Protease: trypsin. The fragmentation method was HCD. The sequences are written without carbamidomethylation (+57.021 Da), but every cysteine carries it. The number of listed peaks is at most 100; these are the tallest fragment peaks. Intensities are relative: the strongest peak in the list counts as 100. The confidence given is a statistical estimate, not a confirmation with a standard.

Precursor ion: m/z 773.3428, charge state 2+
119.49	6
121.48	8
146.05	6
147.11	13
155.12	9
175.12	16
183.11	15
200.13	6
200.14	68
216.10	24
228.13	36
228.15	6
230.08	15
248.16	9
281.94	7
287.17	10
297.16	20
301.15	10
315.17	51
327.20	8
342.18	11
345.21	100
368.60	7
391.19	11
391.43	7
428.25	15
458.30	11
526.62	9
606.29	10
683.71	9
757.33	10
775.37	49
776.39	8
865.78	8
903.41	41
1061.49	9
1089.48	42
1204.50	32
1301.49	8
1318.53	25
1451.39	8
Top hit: NLNDGEEPASQSER (prob. 99%)
Modifications: none | Intensity explained: 38% | Bond coverage: 7 of 13 | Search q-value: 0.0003
Fragment ions:
m/z 175.12: y1
m/z 391.19: y3
m/z 606.29: y5
m/z 903.41: y8
m/z 1089.48: y10
m/z 1204.50: y11
m/z 1318.53: y12
m/z 228.13: b2
m/z 342.18: b3
m/z 200.14: a2